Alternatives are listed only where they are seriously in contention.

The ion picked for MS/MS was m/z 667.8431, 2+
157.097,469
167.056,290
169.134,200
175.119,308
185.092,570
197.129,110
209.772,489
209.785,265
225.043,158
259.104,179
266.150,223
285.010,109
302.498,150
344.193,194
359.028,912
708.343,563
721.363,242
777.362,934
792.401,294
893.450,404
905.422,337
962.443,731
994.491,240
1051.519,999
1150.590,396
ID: SPVGTTAMQVTSR
P(correct): 0.99
PTMs: none
Elemental formula: C54H95N17O20S
Bond coverage: 7 of 12
Protein: Very-long-chain (3R)-3-hydroxyacyl-CoA dehydratase hpo-8 (hpo-8, O17040)
Position in protein: 67-79
Taxon: Caenorhabditis elegans
Neutral mass: 1333.672 Da
Fragment assignments: a2 (157.097), internal PV-CO (169.134), y1 (175.119), b2 (185.092), internal PV (197.129), b3-H2O (266.150), y6 (721.363), y7 (792.401), y8 (893.450), y9 (994.491), y10 (1051.519), y11 (1150.590)

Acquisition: Species listed for the study: Caenorhabditis elegans and Homo sapiens. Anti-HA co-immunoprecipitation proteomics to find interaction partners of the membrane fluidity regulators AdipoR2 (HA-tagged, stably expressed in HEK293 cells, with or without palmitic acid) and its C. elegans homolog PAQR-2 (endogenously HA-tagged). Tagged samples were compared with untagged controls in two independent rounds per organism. The sample was digested using trypsin. Fragmentation mode: HCD.